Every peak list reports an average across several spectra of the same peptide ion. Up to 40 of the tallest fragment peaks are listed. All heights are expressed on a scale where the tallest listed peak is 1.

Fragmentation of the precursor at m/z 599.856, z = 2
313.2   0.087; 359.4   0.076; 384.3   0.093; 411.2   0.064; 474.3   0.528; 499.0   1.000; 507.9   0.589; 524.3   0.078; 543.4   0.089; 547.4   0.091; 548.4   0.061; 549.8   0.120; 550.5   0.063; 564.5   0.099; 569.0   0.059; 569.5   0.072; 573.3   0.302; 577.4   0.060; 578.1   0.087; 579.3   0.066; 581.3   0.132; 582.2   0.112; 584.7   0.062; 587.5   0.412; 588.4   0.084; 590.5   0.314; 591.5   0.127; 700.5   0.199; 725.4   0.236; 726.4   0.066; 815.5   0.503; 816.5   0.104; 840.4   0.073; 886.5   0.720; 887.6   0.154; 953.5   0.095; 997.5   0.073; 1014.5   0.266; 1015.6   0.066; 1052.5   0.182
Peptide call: LAQADLLDIVK - 0.99
Formula: C54H95N13O17; Calculated monoisotopic mass: 1197.6969 Da; Species: Schizosaccharomyces pombe; Order not shown by the fragments: none
Marked peaks:
313.2 b3
359.4 y3
384.3 b4
474.3 y4
507.9 y9²⁺
543.4 y10²⁺
569.5 y5-H2O
587.5 y5
588.4 y5 iso1
590.5 precursor-H2O²⁺
700.5 y6
725.4 b7
726.4 b7 iso1
815.5 y7
816.5 y7 iso1
840.4 b8
886.5 y8
887.6 y8 iso1
953.5 b9
997.5 y9-NH3
1014.5 y9
1015.6 y9 iso1
1052.5 b10

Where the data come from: Species of origin: Schizosaccharomyces pombe. Ions fragmented via CID. Fragment m/z values are accurate only to about 0.5.